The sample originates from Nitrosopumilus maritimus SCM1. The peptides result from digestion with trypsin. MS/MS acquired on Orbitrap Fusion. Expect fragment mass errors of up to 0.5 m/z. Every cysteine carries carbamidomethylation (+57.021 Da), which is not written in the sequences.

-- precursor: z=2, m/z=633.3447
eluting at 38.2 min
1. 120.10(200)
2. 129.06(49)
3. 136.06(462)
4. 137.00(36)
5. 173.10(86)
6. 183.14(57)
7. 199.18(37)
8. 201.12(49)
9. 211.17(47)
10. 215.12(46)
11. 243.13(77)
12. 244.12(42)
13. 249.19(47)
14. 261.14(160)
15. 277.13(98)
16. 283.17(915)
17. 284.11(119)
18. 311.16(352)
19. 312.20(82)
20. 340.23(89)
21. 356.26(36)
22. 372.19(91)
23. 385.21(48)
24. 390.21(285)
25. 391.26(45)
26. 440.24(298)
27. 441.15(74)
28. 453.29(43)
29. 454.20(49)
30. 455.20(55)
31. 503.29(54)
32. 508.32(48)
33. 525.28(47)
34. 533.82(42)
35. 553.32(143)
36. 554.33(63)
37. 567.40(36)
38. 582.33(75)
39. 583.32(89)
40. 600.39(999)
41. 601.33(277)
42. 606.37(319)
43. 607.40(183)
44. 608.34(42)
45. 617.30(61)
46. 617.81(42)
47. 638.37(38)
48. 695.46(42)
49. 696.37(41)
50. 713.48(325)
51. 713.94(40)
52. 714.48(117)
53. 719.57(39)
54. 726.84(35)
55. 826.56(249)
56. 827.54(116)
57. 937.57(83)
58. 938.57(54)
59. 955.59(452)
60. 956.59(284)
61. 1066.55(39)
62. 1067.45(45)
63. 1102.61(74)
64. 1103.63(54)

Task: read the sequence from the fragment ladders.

The precursor at m/z 633.3447, charge 2+, has a neutral mass of 1264.675 Da.

Reading from the C-terminal end, the y series starts at water plus a proton (19.018):
y2 261.14: +242.12 = possibly E + L/I, or K/Q + N
y3 390.21: +129.07 = E
y4 503.29: +113.08 = L/I
y5 600.39: +97.10 = P
y6 713.48: +113.09 = L/I
y7 826.56: +113.08 = L/I
y8 955.59: +129.03 = E
What remains between the final y ion and the whole peptide (MH+)? 310.09 = possibly F + Y, or M(+15.99) + Y

From a start of one proton (1.007), the b ions read from the N-terminal end:
b2 311.16: +310.15 = possibly F + Y, or M(+15.99) + Y
b3 440.24: +129.08 = E
b4 553.32: +113.08 = L/I

Combined: {310.15}ELLPLE{242.12}. These steps give only the mass of each gap. I and L are not distinguished.

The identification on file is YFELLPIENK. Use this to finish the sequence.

310.15: YF, 310.132 by calculation
242.12: NK, 242.138 by calculation
Calculated mass 1264.670 Da; observed 1264.675 Da.

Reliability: 0.99
Assigned peaks: 120.10 -> imm(F) | 129.06 -> y1-H2O | 243.13 -> y2-H2O | 261.14 -> y2 | 283.17 -> a2 | 311.16 -> b2 | 372.19 -> y3-H2O | 390.21 -> y3 | 391.26 -> y3+i | 440.24 -> b3 | 441.15 -> b3+i | 503.29 -> y4 | 525.28 -> a4 | 553.32 -> b4 | 554.33 -> b4+i | 582.33 -> y5-H2O | 583.32 -> y5-NH3 | 600.39 -> y5 | 601.33 -> y5+i | 638.37 -> a5 | 695.46 -> y6-H2O | 713.48 -> y6 | 826.56 -> y7 | 827.54 -> y7+i | 937.57 -> y8-H2O | 955.59 -> y8 | 956.59 -> y8+i